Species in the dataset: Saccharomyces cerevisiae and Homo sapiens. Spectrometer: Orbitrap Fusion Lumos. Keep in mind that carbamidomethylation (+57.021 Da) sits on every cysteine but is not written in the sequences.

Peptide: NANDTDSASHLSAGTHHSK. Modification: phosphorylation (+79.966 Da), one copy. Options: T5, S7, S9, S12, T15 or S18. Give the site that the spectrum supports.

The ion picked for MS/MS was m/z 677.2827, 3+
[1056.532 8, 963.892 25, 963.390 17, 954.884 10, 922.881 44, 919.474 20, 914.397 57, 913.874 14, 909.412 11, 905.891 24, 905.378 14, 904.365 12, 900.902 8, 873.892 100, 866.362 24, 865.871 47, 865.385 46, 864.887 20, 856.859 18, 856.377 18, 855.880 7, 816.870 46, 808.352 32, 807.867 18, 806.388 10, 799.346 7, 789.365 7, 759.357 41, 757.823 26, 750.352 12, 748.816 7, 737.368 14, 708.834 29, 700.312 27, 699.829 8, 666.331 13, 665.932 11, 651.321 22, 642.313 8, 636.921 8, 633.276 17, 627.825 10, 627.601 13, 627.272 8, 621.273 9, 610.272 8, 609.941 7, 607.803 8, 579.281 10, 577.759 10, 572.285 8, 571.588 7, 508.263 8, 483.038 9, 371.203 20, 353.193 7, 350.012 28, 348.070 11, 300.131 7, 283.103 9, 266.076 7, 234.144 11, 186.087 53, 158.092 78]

It is S12, and not S9, that fits y(10) 2+ at 577.759 and y(8) at 904.365. The signal assigned to y(6) at 666.331 and y(7) at 737.368 is compatible with S12 and not with T15. Checked against y(10) 2+ at 577.759, y(11) 2+ at 621.273 and y(8) at 904.365: S12 fits, no fit for S7. The site of modification is S12; the peptide is NANDTDSASHLS[Phospho]AGTHHSK.

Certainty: 0.99
Peaks accounted for: a(2) 158.092; b(2) 186.087; y(2) 234.144; b(3)-NH3 283.103; b(3) 300.131; y(3)-H2O 353.193; y(3) 371.203; y(4) 508.263; y(11)-H3PO4 2+ 572.285; y(10) 2+ 577.759; y(12)-H3PO4 2+ 607.803; y(11) 2+ 621.273; y(13)-H3PO4 2+ 651.321; y(6) 666.331; y(13) 2+ 700.312; y(14)-H3PO4 2+ 708.834; y(7) 737.368; y(14)-H2O 2+ 748.816; y(14) 2+ 757.823; y(15)-H3PO4 2+ 759.357; y(15)-H2O 2+ 799.346; y(8)-H3PO4 806.388; y(15) 2+ 808.352; y(16)-H3PO4 2+ 816.870; y(16)-H2O 2+ 856.859; y(17)-H3PO4 2+ 873.892; y(8) 904.365; y(18)-H3PO4 2+ 909.412; y(17)-H2O 2+ 913.874; y(9)-H3PO4 919.474; y(17) 2+ 922.881; y(10)-H3PO4 1056.532